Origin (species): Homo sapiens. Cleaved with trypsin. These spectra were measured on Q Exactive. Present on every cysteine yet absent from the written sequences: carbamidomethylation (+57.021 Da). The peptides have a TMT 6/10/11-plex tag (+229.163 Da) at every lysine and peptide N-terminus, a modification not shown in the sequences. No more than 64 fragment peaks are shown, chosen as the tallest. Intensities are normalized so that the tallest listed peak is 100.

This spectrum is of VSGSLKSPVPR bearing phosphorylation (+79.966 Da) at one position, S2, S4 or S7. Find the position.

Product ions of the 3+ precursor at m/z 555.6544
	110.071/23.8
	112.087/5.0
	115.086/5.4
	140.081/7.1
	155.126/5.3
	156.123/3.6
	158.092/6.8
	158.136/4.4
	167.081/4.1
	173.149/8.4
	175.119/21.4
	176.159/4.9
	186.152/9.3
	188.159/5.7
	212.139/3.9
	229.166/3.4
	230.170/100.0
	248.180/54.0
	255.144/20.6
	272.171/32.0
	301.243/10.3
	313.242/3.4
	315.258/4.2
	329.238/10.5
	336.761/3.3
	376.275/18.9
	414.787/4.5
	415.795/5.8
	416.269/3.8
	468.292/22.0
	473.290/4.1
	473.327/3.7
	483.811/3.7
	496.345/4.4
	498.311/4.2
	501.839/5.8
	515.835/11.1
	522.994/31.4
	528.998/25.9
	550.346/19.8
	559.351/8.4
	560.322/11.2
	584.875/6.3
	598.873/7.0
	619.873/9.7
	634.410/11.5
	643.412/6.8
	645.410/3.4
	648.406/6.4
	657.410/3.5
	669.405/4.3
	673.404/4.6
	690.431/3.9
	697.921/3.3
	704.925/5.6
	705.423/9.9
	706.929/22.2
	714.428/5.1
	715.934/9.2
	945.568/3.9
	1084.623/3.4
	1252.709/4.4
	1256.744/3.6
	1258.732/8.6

Agreement with b6^2+ at 515.835, b4 at 560.322 and b5 at 673.404 is found for S7 but not for S4. Evidence: b6^2+ at 515.835, b4 at 560.322 and b5 at 673.404. Fits S7. Does not fit S2. site: S7 | peptide: VSGSLKS[Phospho]PVPR.

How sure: 99%
What each peak is: 230.170 = whole tag, 272.171 = y2, 522.994 = p-H3PO4^3+, 468.292 = y4, 175.119 = y1, 255.144 = y2-NH3, 550.346 = b7-H3PO4^2+, 560.322 = b4, 515.835 = b6^2+, 329.238 = b1, 301.243 = a1, 619.873 = y10-H3PO4^2+, 598.873 = b8-H3PO4^2+, 158.092 = y1-NH3, 648.406 = b9-H3PO4^2+, 112.087 = immonium R-NH3, 673.404 = b5, 473.290 = b3, 416.269 = b2, 645.410 = a5